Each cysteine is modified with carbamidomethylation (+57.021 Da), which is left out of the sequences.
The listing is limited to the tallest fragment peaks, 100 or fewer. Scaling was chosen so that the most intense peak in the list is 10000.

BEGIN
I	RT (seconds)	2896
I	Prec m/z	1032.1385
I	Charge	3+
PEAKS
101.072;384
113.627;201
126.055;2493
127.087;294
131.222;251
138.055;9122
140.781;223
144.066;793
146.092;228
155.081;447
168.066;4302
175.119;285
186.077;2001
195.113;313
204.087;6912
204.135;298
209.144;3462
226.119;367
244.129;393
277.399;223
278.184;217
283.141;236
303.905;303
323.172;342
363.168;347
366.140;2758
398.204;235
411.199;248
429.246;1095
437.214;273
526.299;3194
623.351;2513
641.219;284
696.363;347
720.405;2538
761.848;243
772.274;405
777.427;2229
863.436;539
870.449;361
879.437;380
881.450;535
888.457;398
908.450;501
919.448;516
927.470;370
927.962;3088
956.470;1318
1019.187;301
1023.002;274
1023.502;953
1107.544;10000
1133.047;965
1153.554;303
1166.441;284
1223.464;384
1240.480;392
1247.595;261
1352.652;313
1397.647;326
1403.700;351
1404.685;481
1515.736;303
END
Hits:
1. AGDGNQDDGPQQGPPQQGGQQQQ(deam)GPPPPQGK, less likely
2. AGDGNQDDGPQQGPPQQGGQQ(deam)QQGPPPPQGK, less likely
3. AGDGNQDDGPQQGPPQQGGQQQ(deam)QGPPPPQGK, less likely
4. AGDGNQDDGPQQGPPQQGGQ(deam)QQQGPPPPQGK, less likely
Precursor neutral mass: 3093.394 Da
Interpreted peaks under the best match: a2 = 101.072; y2 = 204.135; internal GPQ = 283.141; internal PPQ = 323.172; internal GPQQ = 411.199; y4 = 429.246; y5 = 526.299; y6 = 623.351; b7-NH3 = 641.219; y7 = 720.405; y8 = 777.427; y17^2 = 879.437; y18-NH3^2 = 919.448; y18^2 = 927.962; y19^2 = 956.470; y22^2 = 1133.047; b12-NH3 = 1166.441; b13-NH3 = 1223.464; b13 = 1240.480; y27^2 = 1397.647; y14 = 1404.685; y15-NH3 = 1515.736

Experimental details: The specimen is from Homo sapiens. Experimental condition: material: stimulated saliva; extract: LysC and trypsin digest; method: nano-LC C18 reversed phase, Q Exactive HF, top12 DDA HCD. These are HCD spectra.